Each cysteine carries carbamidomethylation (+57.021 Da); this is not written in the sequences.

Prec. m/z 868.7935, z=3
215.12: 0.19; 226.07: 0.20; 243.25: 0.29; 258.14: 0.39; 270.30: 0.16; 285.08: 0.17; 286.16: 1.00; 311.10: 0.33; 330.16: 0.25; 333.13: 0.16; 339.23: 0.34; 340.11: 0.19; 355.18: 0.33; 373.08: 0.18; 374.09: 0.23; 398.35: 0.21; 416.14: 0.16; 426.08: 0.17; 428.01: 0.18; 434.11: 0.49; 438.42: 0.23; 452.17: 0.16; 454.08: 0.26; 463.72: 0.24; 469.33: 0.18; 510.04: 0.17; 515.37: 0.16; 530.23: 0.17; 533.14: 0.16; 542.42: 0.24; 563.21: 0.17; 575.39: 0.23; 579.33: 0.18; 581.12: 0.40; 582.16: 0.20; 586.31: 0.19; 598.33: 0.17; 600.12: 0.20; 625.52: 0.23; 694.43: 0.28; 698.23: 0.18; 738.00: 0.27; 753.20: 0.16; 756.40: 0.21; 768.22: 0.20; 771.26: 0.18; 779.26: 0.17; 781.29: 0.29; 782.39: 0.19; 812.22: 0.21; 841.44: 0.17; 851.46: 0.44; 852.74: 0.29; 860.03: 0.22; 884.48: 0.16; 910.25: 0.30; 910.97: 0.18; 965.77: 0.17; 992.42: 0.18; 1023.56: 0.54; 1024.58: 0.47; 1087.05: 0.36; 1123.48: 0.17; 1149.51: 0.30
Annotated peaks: 333.13 = y3 | 434.11 = y4 | 581.12 = y5 | 694.43 = y6 | 781.29 = y7 | 910.25 = y8 | 1023.56 = y9 | 768.22 = y14²⁺ | 1087.05 = y21²⁺ | 286.16 = b3 | 530.23 = b5 | 771.26 = b8 | 884.48 = b9 | 563.21 = y5-H2O | 753.20 = b8-H2O | 258.14 = a3 | 582.16 = y5+i | 782.39 = y7+i
Top hit: DGLFPAGIIGEQGINVLESLFTEGK
Confidence: very strong, 99%
Molecular formula: C118H186N28O38 | Cleavages seen: 13 of 24 | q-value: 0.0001 | Protein: Galactooligosaccharide-binding protein (ganS, O07009)

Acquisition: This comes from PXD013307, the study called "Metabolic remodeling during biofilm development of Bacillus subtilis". Source species: Bacillus subtilis subsp. subtilis NCIB 3610 = ATCC 6051 = DSM 10. Conditions of this sample: strain: NCIB 3610; material: pellicle biofilm cells; time: 32 h. The proteins were cleaved with trypsin. Fragmentation | HCD. Fragment tolerance: 0.5 m/z.